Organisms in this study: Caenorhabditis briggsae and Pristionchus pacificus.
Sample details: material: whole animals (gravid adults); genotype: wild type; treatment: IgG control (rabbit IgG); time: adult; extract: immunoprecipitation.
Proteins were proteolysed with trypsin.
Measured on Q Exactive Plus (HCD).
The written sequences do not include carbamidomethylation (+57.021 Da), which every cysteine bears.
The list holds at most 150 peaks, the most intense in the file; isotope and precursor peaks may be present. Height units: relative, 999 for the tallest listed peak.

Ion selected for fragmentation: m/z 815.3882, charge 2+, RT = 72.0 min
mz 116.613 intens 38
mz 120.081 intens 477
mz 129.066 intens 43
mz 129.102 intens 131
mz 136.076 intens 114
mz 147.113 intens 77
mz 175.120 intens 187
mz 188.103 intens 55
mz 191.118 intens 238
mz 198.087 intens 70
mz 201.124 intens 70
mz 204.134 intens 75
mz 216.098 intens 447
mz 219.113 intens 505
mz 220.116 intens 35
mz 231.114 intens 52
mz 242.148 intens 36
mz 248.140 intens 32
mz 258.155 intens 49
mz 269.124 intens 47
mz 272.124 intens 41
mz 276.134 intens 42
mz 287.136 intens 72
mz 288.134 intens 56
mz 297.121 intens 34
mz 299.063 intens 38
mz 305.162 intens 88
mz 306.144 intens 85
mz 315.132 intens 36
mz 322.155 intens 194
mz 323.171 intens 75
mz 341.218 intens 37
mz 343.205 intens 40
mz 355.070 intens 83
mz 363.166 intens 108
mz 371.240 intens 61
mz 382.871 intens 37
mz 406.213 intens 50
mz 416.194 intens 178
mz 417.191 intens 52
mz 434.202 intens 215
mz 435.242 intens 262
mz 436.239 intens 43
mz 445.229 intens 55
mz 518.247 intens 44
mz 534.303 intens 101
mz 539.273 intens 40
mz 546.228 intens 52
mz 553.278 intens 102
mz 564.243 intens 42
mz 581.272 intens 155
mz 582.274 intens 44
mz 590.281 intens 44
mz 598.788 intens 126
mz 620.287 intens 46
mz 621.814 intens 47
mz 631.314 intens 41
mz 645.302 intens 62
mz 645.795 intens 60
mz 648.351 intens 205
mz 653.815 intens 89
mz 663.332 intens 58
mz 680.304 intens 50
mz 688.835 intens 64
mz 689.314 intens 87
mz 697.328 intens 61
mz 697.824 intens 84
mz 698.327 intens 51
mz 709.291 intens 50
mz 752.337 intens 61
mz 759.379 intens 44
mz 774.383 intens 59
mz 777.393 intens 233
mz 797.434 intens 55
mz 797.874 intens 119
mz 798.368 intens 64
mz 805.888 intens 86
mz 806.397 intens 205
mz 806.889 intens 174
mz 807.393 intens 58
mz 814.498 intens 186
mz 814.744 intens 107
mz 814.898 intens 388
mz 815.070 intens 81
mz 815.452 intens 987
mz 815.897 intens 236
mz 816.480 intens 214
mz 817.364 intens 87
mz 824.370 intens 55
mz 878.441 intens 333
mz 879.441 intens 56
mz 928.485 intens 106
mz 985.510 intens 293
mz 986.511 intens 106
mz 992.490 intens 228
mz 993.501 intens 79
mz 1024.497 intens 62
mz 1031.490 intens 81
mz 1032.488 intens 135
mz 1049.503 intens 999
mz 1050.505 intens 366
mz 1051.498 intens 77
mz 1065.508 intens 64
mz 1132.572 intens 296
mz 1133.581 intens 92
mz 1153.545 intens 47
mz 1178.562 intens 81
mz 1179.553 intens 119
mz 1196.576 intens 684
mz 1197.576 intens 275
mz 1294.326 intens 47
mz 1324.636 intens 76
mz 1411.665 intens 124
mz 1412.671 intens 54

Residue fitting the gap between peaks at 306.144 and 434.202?
The match is glutamine (Q): gap 128.058, residue mass 128.059.

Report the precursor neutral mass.
The neutral mass is 1628.762 Da, from (m/z − 1.00728) × 2.

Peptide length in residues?
The peptide is 14 residues long.

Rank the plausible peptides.
FASQFGNTENVLM(ox)R
Estimated probability: 99%

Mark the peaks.
120.081	immonium F
175.120	y1
188.103	int SQ-CO
191.118	a2
198.087	int SQ-H2O
216.098	int SQ
219.113	b2
220.116	b2 iso1
248.140	int QF-CO
258.155	y2-CH4SO
269.124	int ASQ-H2O
276.134	int QF
287.136	int ASQ
288.134	b3-H2O
306.144	b3
322.155	y2
363.166	int SQF
371.240	y3-CH4SO
416.194	b4-H2O
434.202	b4
435.242	y3
534.303	y4
553.278	a5
564.243	b5-NH3
581.272	b5
582.274	b5 iso1
590.281	y10-NH3 2+
598.788	y10 2+
620.287	b6-H2O
631.314	y5-NH3
648.351	y5
653.815	y11-H2O 2+
697.328	y12-H2O 2+
697.824	y12-NH3 2+
698.327	y12-NH3 2+ iso1
752.337	b7
759.379	y6-H2O
777.393	y6
878.441	y7
879.441	y7 iso1
928.485	y8-CH4SO
985.510	y9-CH4SO
986.511	y9-CH4SO iso1
992.490	y8
993.501	y8 iso1
1031.490	y9-H2O
1032.488	y9-NH3
1049.503	y9
1050.505	y9 iso1
1132.572	y10-CH4SO
1133.581	y10-CH4SO iso1
1178.562	y10-H2O
1179.553	y10-NH3
1196.576	y10
1197.576	y10 iso1
1324.636	y11
1411.665	y12
1412.671	y12 iso1

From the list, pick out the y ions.
y1, y2, y3, y4, y5, y6, y7, y8, y9, y10, y11 and y12.